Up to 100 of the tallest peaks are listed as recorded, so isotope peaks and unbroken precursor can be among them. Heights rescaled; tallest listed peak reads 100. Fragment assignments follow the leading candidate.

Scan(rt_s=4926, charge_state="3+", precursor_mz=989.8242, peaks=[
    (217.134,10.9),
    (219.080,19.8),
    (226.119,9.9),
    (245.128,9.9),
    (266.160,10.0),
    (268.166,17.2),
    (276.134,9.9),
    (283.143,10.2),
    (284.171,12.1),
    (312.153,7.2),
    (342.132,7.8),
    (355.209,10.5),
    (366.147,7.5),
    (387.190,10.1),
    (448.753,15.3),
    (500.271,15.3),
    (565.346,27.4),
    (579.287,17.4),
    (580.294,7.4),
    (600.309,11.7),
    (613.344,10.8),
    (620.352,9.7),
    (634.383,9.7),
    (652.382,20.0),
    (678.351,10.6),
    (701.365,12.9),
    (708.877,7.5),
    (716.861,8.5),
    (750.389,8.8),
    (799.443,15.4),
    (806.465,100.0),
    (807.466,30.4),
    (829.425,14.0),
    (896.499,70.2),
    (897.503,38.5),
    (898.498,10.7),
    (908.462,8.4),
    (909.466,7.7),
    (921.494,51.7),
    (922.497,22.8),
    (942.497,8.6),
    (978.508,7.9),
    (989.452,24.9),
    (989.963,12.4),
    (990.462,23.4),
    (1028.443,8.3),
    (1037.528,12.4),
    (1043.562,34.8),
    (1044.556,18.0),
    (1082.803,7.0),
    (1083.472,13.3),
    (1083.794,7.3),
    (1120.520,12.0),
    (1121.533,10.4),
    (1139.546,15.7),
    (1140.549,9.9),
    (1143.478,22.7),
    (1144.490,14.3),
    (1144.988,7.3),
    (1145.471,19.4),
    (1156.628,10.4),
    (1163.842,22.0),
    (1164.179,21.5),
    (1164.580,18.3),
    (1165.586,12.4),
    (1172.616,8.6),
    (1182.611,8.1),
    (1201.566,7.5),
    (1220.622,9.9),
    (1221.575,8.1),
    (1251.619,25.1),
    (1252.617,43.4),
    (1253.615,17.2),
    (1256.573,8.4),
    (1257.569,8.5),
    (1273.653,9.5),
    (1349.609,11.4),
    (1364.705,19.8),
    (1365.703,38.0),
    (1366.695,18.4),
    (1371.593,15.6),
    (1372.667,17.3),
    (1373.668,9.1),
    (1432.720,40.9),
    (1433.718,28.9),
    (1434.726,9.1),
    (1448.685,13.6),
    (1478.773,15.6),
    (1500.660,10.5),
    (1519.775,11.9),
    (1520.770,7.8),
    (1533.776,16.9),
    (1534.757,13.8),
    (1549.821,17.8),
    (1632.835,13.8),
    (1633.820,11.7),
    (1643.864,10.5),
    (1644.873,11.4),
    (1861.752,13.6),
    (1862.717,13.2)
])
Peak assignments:
* 355.209 = y6++
* 806.465 = y7
* 921.494 = y8
* 978.508 = y9
* 1220.622 = y11
* 1432.720 = y13
* 716.861 = y13++
* 1533.776 = y14
* 1632.835 = y15
* 1448.685 = y26++
* 219.080 = b2
* 366.147 = b3
* 226.119 = internal-GPA
* 268.166 = internal-PLG
* 342.132 = internal-PDE
* 807.466 = y7 iso1
* 922.497 = y8 iso1
* 1433.718 = y13 iso1
* 1434.726 = y13 iso2
Match: AM(+15.99)FQFC(+57.02)PLGPAVVTPDELGDPHNLGLR 99%
Calculated monoisotopic mass: 2966.4419 Da
Explained intensity: 26%
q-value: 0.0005
Neutral mass: 2966.451 Da
Order not shown by the fragments: Q4-V12, P15-D16, E17-L18, H22-R27

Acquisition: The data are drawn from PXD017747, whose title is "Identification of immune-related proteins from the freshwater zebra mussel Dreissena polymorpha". Species of origin: Dreissena polymorpha. Proteins were cut into peptides with trypsin. Source instrument: Q Exactive HF.